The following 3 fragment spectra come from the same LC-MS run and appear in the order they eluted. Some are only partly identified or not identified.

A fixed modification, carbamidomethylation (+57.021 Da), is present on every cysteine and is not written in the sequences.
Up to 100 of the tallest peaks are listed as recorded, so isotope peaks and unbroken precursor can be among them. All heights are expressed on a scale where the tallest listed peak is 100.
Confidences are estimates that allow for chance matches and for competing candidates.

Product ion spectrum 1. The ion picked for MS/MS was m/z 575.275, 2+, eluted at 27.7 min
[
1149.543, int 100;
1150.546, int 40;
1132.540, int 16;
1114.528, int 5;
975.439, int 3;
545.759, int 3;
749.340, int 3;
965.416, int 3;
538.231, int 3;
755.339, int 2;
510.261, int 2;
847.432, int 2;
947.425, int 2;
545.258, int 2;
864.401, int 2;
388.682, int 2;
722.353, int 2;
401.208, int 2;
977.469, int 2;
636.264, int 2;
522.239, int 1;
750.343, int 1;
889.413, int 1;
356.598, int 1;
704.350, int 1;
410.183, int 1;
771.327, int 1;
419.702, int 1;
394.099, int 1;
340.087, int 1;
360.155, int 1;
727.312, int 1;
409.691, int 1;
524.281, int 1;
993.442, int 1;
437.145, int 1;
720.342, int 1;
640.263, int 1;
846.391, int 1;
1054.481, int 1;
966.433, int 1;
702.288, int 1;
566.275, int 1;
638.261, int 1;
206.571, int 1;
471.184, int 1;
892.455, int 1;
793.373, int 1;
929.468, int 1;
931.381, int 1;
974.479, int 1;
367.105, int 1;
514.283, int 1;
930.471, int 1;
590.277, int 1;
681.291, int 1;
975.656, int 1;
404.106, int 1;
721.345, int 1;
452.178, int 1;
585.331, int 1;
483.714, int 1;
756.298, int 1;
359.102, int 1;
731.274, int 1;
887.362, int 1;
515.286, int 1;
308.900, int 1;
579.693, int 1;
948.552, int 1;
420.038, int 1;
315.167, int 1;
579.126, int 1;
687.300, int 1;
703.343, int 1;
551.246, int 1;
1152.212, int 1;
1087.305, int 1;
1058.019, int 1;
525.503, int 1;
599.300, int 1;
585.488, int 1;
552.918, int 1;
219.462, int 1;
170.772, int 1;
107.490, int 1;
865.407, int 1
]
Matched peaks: p = 1149.543; p iso1 = 1150.546; b9 = 975.439; b7 = 749.340; y8 = 965.416; y8-H2O = 947.425; y3 = 401.208; b6 = 636.264; b7 iso1 = 750.343; b8 = 846.391; p-H2O 2+ = 566.275; a7 = 721.345; y5 = 585.331
Likeliest peptide: ALEVVAIPER and an iron(III) ion in place of three protons (+52.911 Da), position not fixed by the fragments - 30%

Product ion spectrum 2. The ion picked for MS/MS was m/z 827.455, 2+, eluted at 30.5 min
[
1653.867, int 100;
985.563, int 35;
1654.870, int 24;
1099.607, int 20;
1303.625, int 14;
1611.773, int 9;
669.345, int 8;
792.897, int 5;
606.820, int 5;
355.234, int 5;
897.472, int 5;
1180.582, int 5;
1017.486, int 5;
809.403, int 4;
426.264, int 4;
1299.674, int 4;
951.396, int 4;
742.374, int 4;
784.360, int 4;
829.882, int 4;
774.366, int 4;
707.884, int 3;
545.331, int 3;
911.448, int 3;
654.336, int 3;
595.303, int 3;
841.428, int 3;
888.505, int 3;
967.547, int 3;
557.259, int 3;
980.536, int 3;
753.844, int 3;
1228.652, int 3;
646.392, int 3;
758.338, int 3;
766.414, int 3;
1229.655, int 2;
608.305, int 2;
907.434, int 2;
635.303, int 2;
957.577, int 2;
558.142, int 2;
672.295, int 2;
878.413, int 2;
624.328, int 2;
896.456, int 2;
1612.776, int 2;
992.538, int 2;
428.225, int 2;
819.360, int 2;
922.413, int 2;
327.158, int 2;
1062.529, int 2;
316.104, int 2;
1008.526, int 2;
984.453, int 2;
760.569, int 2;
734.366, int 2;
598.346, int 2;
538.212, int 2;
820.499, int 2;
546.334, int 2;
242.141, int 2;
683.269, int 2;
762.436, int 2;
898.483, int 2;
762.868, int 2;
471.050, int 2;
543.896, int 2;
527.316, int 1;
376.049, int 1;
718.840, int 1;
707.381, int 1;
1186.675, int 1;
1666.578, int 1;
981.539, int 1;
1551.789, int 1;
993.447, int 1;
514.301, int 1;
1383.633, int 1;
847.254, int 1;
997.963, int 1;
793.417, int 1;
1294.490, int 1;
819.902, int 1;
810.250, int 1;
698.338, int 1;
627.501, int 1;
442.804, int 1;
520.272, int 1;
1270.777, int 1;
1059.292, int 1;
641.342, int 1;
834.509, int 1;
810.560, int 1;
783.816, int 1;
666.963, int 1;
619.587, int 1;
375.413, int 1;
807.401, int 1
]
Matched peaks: y9 = 985.563; y10 = 1099.607; b6 = 669.345; b3 = 355.234; b4 = 426.264; y12 = 1299.674; y5 = 545.331; y8 = 888.505; y9-H2O = 967.547; a9 = 980.536; y11 = 1228.652; y6 = 646.392; b7 = 766.414; y11 iso1 = 1229.655; b8-NH3 = 878.413; b9 = 1008.526; y5 iso1 = 546.334; y5-H2O = 527.316; a9 iso1 = 981.539; y12-H2O 2+ = 641.342
Likeliest peptide: LQLAENPEITATVVR - 99%
Molecular formula: C72H124N20O24 | Monoisotopic mass: 1652.9097 Da | Matched intensity: 27% | From protein: Cation/H+ exchanger transmembrane domain-containing protein (PDIGIT_LOCUS10879, A0A9W4ULA0) | Residues: 723-737 | Order taken from the database: L1-L3, E8-I9, A11-R15

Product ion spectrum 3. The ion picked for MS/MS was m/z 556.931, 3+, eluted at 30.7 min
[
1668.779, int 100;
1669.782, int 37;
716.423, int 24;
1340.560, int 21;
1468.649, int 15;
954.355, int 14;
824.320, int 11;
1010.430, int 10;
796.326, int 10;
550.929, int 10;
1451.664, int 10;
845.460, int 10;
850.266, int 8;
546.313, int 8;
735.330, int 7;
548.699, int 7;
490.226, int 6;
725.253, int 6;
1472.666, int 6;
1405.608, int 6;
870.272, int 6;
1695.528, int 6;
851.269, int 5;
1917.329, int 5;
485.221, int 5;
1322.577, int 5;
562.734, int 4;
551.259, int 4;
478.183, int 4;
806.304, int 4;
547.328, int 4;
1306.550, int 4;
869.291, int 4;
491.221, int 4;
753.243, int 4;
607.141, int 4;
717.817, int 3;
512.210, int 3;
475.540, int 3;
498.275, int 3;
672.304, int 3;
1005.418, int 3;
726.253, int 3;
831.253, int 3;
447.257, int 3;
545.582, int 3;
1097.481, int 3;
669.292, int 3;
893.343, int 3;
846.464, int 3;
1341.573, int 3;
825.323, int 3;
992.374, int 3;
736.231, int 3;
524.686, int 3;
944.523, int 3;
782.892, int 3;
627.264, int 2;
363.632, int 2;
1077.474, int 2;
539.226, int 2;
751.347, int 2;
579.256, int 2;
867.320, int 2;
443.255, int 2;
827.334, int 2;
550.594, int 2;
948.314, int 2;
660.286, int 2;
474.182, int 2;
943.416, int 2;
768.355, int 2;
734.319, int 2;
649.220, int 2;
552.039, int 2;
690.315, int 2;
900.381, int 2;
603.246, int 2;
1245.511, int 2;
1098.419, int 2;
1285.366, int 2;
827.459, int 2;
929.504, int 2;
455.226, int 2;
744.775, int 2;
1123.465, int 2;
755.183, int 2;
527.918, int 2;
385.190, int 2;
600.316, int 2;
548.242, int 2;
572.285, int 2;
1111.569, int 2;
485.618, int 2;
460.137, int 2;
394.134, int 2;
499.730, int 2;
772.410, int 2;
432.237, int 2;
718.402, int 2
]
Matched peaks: y7 = 716.423; y12 = 1340.560; y13 = 1468.649; b7 = 824.320; p-H2O 3+ = 550.929; y13-NH3 = 1451.664; y8 = 845.460; y5 = 546.313; y13 3+ = 490.226; b6 = 725.253; b13-H2O = 1405.608; y12-H2O = 1322.577; p-H2O 3+ iso1 = 551.259; b7-H2O = 806.304; b6 iso1 = 726.253; y4 = 447.257; y8 iso1 = 846.464; y12 iso1 = 1341.573; b7 iso1 = 825.323; b9-H2O = 992.374; y9 = 944.523; b12-NH3 2+ = 660.286; b11-NH3 2+ = 603.246; y8-H2O = 827.459; b10 = 1123.465; y14 3+ = 527.918
Likeliest peptide: SIKPMDVEGIVNSVK and an iron(III) ion in place of three protons (+52.911 Da), position not fixed by the fragments - 90%
From protein: Pyruvate dehydrogenase E1 component subunit beta (PDIGIT_LOCUS13560, A0A9W4XQC4) | Residues: 288-302

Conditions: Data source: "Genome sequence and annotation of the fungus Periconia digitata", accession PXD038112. Material from Periconia digitata was analysed. Sample details: strain: Y3 (CNCM I-4278); material: mycelium. The peptides come from proteins digested with trypsin. The peptides were measured on timsTOF Pro.